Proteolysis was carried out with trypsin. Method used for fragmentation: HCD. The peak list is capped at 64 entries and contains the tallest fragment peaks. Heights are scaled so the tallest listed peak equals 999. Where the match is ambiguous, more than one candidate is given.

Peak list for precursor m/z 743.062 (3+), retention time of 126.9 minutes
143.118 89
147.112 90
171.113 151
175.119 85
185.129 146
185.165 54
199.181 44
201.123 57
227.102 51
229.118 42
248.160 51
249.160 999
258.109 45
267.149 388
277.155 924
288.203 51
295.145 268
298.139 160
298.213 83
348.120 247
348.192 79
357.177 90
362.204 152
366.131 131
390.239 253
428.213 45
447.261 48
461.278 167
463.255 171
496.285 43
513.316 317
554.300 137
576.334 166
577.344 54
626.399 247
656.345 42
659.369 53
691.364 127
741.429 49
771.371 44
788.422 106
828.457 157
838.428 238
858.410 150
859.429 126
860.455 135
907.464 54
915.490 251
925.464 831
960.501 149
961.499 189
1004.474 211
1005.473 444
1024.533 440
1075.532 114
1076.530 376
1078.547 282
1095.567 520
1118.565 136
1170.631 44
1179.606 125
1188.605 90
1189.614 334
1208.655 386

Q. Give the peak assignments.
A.
ion	m/z
y1 +R	175.12
y4 +PLQ	513.32
y5 +L	626.40
y6 +D	741.43
y7 +S	828.46
y8 +S	915.49
y9 +Y	1078.55
y10 +T	1179.61
b2 +VA	171.11
b4 +AD	357.18
b5 +A	428.21
y4-NH3	496.29
a2	143.12

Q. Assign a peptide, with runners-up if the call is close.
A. VAADAPLPEALTYSSDLPLQR
Conf.: very high, 99%
Other candidates: none found
Further peaks fit a co-eluting peptide: YLIAVSFDLTNTK (2+, m/z 742.91): y1 147.11, y2 248.16, b2 277.16, y3 362.20, b3 390.24, b4 461.28, y4 463.26, y5 576.33, y6 691.36, y7 838.43, y8 925.46, y9 1024.53, y10 1095.57, y11 1208.66